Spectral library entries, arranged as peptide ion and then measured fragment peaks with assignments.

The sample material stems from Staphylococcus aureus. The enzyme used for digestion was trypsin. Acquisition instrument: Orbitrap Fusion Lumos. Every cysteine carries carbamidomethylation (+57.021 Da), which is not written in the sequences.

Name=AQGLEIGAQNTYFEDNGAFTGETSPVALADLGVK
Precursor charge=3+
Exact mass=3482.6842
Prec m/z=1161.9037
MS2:
120.08(11) (F immonium)
178.27(6)
200.10(9) (b2)
257.12(14) (b3)
268.16(6) (int. PVA)
288.12(6) (int. TGE)
300.15(10) (int. GLE)
303.20(11) (y3)
342.21(6) (a4)
370.21(8) (b4)
416.29(22) (y4)
482.23(6)
499.25(14) (b5)
531.31(12) (y5)
563.21(5)
567.31(16) (int. PVALAD)
584.34(8) (y6-H2O)
602.35(22) (y6)
612.34(14) (b6)
715.43(26) (y7)
740.39(8) (b8)
786.47(43) (y8)
868.46(5) (b9)
872.40(5)
905.40(5)
982.59(100) (y10)
1066.50(6) (b11-NH3)
1069.62(58) (y11)
1083.53(8) (b11)
1170.67(60) (y12)
1172.67(7)
1197.50(10)
1211.57(7)
1299.69(11)
1300.72(8)
1356.74(81) (y14)
1457.78(64) (y15)
1604.86(22) (y16)
1605.84(20)
1774.78(10)
$$$$
Probability: 0.99